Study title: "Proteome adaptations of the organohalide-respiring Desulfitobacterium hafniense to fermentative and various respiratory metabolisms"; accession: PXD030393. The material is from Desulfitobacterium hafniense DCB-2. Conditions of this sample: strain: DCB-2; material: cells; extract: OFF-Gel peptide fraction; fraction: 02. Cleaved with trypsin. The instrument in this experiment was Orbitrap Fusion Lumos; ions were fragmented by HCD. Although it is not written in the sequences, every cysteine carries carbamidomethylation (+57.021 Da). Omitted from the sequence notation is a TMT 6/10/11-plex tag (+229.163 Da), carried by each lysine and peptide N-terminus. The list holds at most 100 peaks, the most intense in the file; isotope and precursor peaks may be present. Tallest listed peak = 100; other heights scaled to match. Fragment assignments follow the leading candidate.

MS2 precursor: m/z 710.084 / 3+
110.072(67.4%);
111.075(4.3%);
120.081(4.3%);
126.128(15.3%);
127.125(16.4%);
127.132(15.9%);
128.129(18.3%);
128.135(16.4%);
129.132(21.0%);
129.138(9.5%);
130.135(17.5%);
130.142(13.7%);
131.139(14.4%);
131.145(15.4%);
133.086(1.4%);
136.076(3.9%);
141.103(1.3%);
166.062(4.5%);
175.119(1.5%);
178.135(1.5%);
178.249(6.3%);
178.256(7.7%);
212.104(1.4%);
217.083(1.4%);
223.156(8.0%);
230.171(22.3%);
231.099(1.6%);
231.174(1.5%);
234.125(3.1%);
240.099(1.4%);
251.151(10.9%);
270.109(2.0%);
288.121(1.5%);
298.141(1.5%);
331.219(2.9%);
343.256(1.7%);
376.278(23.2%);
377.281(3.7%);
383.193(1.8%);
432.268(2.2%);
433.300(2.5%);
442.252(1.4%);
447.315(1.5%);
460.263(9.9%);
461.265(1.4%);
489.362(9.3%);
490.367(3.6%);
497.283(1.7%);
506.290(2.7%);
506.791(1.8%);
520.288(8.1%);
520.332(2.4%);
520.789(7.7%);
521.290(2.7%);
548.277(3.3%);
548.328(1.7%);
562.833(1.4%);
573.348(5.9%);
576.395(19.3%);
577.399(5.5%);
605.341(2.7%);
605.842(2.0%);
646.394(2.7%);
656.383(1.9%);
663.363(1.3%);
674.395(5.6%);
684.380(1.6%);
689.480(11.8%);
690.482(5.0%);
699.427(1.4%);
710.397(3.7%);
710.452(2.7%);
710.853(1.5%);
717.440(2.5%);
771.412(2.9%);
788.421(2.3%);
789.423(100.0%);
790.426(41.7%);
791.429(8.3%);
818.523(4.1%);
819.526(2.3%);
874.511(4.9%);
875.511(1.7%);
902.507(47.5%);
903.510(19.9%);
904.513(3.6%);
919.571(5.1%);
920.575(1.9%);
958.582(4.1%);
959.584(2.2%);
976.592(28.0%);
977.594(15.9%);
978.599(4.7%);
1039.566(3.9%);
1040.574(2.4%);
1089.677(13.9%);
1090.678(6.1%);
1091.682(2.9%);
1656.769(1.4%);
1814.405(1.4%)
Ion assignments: 376.278 -> y1; 489.362 -> y2; 576.395 -> y3; 689.480 -> y4; 818.523 -> y5; 919.571 -> y6; 976.592 -> y7; 1089.677 -> y8; 331.219 -> b1; 460.263 -> b2; 573.348 -> b3; 674.395 -> b4; 789.423 -> b5; 902.507 -> b6; 1039.566 -> b7; 520.288 -> b7 2+; 605.341 -> b9 2+; 958.582 -> y7-H2O; 442.252 -> b2-H2O; 656.383 -> b4-H2O; 771.412 -> b5-H2O; 432.268 -> a2; 874.511 -> a6; 217.083 -> int(TD); 223.156 -> int(IH-CO); 231.099 -> int(TE); 251.151 -> int(IH); 270.109 -> int(GTE-H2O); 288.121 -> int(GTE); 110.072 -> immonium H; 230.171 -> whole tag; 126.128 -> reporter ion; 127.125 -> reporter ion; 127.132 -> reporter ion; 128.129 -> reporter ion; 128.135 -> reporter ion; 129.132 -> reporter ion; 129.138 -> reporter ion; 130.135 -> reporter ion; 130.142 -> reporter ion; 131.139 -> reporter ion; 131.145 -> reporter ion; 111.075 -> immonium H iso1; 231.174 -> whole tag iso1; 377.281 -> y1 iso1; 461.265 -> b2 iso1; 490.367 -> y2 iso1; 520.789 -> b7 2+ iso1; 521.290 -> b7 2+ iso2; 577.399 -> y3 iso1; 605.842 -> b9 2+ iso1; 690.482 -> y4 iso1; 790.426 -> b5 iso1; 791.429 -> b5 iso2; 819.526 -> y5 iso1; 875.511 -> a6 iso1; 903.510 -> b6 iso1; 904.513 -> b6 iso2; 920.575 -> y6 iso1; 959.584 -> y7-H2O iso1; 977.594 -> y7 iso1; 978.599 -> y7 iso2; 1040.574 -> b7 iso1; 1090.678 -> y8 iso1; 1091.682 -> y8 iso2
Candidates:
1. TELTDIHIGTELSLK 99%
PTMs: only the fixed ones
Calculated mass: 2127.2193 Da
Bonds covered: 14 of 14
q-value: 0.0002
Residues whose order the peaks leave open: none